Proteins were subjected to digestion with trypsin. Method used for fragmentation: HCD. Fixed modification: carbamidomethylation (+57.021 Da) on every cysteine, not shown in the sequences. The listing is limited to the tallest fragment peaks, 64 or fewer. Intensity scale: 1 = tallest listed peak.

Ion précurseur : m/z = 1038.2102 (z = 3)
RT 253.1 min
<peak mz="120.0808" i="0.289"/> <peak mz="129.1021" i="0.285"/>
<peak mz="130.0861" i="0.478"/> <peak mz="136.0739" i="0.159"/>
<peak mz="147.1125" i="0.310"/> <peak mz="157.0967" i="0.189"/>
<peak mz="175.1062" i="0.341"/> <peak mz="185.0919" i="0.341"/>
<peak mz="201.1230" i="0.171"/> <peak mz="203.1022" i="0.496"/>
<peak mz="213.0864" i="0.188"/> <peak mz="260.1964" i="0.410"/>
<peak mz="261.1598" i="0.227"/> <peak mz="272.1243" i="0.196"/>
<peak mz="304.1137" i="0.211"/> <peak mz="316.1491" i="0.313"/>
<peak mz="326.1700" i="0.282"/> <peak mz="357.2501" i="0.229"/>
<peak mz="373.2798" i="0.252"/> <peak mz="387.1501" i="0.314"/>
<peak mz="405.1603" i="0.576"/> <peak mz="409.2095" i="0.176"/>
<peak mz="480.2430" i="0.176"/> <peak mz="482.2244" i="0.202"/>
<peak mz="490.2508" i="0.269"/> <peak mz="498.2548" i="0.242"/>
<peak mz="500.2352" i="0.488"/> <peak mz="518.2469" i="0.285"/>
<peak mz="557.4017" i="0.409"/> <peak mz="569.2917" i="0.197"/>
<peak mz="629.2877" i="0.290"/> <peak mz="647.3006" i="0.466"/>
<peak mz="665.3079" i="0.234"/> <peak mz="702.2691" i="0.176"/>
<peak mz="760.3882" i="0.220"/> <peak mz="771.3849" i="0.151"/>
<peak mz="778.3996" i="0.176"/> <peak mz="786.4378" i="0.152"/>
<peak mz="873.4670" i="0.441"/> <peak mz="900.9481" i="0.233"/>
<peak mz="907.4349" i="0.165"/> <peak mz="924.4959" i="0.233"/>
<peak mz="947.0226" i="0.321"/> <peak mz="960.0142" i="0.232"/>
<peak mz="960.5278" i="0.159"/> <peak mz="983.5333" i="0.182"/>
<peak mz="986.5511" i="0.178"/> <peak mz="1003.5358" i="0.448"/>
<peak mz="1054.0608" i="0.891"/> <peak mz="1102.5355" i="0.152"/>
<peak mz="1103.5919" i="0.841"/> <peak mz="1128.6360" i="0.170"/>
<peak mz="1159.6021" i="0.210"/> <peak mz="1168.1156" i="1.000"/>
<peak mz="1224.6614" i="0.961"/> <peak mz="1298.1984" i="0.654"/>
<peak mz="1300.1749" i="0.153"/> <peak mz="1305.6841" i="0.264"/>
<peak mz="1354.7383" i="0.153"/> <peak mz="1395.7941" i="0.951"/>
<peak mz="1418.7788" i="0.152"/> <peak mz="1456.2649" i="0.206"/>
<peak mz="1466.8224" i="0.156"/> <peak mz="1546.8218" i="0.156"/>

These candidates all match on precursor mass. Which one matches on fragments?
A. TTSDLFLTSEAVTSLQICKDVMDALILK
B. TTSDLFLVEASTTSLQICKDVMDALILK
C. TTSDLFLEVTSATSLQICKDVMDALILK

C, peptide TTSDLFLEVTSATSLQICKDVMDALILK. Counting the matched b and y ions gives 17 for A, 18 for B and 22 for C.

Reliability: high
Identified fragments:
- immonium F, 120.08
- y1-18, 129.10
- y1-17, 130.09
- y1, 147.11
- a2, 175.11
- b2-18, 185.09
- internal VT, 201.12
- b2, 203.10
- y2, 260.20
- internal LF, 261.16
- b3-18, 272.12
- internal TSD, 304.11
- internal SDL, 316.15
- y3, 373.28
- b4-18, 387.15
- b4, 405.16
- a5, 490.25
- b5-18, 500.24
- b5, 518.25
- y5, 557.40
- b6-18, 647.30
- b6, 665.31
- b7-18, 760.39
- b7, 778.40
- y7-17, 786.44
- b8, 907.43
- y16^2+, 924.50
- y17^2+, 960.01
- y18^2+, 1003.54
- y19^2+, 1054.06
- y20^2+, 1103.59
- y10-17, 1128.64
- y21-17^2+, 1159.60
- y21^2+, 1168.12
- y22^2+, 1224.66
- y23^2+, 1298.20
- y11, 1305.68
- y24^2+, 1354.74
- y12, 1418.78
- y13, 1546.82